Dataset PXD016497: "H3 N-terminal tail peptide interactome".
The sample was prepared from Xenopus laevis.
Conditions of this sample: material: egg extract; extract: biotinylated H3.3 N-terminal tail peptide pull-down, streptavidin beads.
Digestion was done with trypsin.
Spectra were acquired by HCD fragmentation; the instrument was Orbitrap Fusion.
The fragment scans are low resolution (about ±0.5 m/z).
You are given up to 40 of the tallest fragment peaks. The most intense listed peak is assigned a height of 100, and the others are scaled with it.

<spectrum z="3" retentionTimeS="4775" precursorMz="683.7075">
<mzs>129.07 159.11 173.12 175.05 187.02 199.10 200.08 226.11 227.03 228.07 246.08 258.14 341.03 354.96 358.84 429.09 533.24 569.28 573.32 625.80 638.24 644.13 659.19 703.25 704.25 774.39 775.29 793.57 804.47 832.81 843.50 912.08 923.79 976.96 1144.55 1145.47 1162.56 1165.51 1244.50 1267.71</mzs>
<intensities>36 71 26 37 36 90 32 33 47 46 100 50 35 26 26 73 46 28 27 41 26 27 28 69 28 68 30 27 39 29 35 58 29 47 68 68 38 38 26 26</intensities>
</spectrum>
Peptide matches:
* ILNVDNHVGISIAGLTADAR [90%]
Modifications: none | Formula: C88H149N27O29 | Error: -0.4 ppm | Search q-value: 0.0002 | Precursor neutral mass: 2048.101 Da
Explained peaks: y1 = 175.05, y2 = 246.08, y5 = 533.24, y7 = 703.25, y8 = 774.39, y12 = 1144.55, y18(2+) = 912.08, b2 = 227.03, b3 = 341.03, b11 = 1162.56, b12(2+) = 638.24, a2 = 199.10, y7 M+1 = 704.25, y8 M+1 = 775.29